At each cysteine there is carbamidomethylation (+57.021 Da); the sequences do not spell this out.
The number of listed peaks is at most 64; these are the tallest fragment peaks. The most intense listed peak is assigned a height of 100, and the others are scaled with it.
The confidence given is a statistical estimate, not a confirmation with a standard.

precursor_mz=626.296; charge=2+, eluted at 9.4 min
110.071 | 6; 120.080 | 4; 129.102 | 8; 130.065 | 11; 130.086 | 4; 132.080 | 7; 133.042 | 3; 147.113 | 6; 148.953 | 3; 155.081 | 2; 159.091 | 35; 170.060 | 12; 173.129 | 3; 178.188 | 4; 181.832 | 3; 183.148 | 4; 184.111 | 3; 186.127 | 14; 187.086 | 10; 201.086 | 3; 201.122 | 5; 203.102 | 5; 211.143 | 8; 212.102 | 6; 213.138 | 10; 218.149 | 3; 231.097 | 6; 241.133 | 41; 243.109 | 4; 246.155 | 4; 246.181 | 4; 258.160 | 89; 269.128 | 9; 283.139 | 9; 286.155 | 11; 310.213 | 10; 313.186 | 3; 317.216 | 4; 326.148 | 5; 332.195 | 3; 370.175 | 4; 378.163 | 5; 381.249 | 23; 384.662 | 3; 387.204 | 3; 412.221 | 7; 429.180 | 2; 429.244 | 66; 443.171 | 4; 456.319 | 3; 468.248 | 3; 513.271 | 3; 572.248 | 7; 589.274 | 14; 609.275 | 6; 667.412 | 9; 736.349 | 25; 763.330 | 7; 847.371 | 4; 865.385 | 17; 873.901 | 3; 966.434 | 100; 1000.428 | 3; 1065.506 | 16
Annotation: 147.11 = y_1, 218.15 = y_2, 332.20 = y_3, 429.24 = y_4, 589.27 = y_5, 736.35 = y_6, 865.39 = y_7, 966.43 = y_8, 1065.51 = y_9, 286.16 = b_2, 387.20 = b_3, 129.10 = y_1-H2O, 130.09 = y_1-NH3, 201.12 = y_2-NH3, 412.22 = y_4-NH3, 572.25 = y_5-NH3, 847.37 = y_7-H2O, 258.16 = a_2, 203.10 = int. TE-CO, 212.10 = int. PN, 231.10 = int. TE, 283.14 = int. PNA, 378.16 = int. TEF, 443.17 = int. CPNA, 120.08 = imm(F), 133.04 = imm(C(cam)), 159.09 = imm(W)
Leading candidate: WVTEFCPNAK 0.99
Mods: only the fixed ones; Formula: C57H82N14O16S; Matched intensity: 65%; Backbone bonds with an ion: 9 of 9; Neutral mass: 1250.577 Da; Order not shown by the fragments: none

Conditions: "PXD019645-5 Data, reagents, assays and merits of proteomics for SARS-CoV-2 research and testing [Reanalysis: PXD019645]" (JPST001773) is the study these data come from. Cleavage enzyme: trypsin. Run on Orbitrap Fusion Lumos.